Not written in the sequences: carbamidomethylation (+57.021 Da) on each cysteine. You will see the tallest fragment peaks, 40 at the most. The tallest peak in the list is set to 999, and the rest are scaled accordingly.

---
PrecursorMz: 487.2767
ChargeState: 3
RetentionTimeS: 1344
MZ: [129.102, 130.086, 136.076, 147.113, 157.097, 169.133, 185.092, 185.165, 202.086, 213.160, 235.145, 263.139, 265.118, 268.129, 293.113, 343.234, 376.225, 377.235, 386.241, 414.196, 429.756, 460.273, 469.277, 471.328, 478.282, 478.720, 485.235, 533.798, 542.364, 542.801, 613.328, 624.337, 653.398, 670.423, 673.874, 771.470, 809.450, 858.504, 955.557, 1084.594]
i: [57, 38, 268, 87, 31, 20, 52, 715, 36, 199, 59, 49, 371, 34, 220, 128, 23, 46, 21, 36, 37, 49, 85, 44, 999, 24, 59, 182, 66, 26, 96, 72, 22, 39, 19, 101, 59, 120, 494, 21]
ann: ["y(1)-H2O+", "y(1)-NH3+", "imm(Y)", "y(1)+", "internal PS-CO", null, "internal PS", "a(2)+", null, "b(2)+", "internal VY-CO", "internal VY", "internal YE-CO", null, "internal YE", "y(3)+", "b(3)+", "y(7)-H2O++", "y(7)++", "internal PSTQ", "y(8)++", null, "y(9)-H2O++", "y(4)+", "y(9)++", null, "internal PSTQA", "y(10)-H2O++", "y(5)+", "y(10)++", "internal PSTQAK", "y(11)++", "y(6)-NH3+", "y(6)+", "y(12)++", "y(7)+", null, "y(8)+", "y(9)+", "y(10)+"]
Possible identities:
  LVYEPSTQAKPVK [99%]
Elemental formula: C67H110N16O20
Precursor neutral mass: 1458.808 Da
Residues the ladder does not order: P11-V12

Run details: Conditions of this sample: run type: standard. Fragmentation: HCD. Material: synthetic peptides.